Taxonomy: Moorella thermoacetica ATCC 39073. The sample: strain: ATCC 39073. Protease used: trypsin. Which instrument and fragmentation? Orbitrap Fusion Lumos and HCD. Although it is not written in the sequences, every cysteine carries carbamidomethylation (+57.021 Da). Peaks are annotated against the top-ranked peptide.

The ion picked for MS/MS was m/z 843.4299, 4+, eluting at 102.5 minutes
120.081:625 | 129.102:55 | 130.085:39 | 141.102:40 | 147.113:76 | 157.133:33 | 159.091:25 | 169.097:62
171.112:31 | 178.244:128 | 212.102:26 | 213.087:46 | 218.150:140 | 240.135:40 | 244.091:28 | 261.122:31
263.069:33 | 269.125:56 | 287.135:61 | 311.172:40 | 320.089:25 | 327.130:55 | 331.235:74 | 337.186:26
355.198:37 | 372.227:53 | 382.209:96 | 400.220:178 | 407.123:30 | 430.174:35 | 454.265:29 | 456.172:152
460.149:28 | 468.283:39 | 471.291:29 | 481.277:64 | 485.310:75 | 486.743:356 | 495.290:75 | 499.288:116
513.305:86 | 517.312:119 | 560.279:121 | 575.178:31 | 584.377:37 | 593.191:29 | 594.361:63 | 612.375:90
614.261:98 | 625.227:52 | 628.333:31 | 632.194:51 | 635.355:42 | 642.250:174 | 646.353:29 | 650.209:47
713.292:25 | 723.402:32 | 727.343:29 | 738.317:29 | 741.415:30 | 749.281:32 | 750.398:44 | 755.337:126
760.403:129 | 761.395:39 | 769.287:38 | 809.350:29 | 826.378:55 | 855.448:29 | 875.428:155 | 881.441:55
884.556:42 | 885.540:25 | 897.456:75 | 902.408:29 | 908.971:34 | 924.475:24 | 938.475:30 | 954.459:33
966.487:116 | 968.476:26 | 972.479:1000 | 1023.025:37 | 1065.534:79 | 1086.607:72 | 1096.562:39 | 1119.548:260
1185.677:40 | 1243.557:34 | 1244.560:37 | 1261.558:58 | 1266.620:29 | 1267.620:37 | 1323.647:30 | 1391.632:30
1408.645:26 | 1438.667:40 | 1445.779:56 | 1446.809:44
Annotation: 635.355 -> y(5), 897.456 -> y(7) +FD, 968.476 -> y(8) +A, 1065.534 -> y(9) +P, 213.087 -> b(2) +DP, 881.441 -> b(17)(2+), 966.487 -> b(19)(2+) +IG, 1023.025 -> b(20)(2+) +I, 1096.562 -> b(21)(2+) +F, 938.475 -> y(17)-NH3(2+), 120.081 -> imm. F
Possible identities:
* DPAEVSHFGLRPTAPEGIGIFNPAFDVTPYR - highly likely
PTMs: none
Calculated monoisotopic mass: 3369.6782 Da
Mass error: +3.6 ppm
Bond coverage: 9 of 30
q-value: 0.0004
Residues whose order the peaks leave open: D1-P2, A3-G17, I18-G19, F25-D26, V27-R31
Probably mixed in: IGGTALVENSM(+15.99)DGFFPDNEWIAK, charge 3, m/z 843.07; its peaks: 147.113 -> y(1), 171.112 -> b(2), 218.150 -> y(2), 331.235 -> y(3), 400.220 -> b(5), 513.305 -> b(6), 517.312 -> y(4), 612.375 -> b(7), 646.353 -> y(5), 741.415 -> b(8), 760.403 -> y(6), 875.428 -> y(7), 972.479 -> y(8), 1119.548 -> y(9), 1266.620 -> y(10), 1323.647 -> y(11), 1408.645 -> b(14), 1438.667 -> y(12)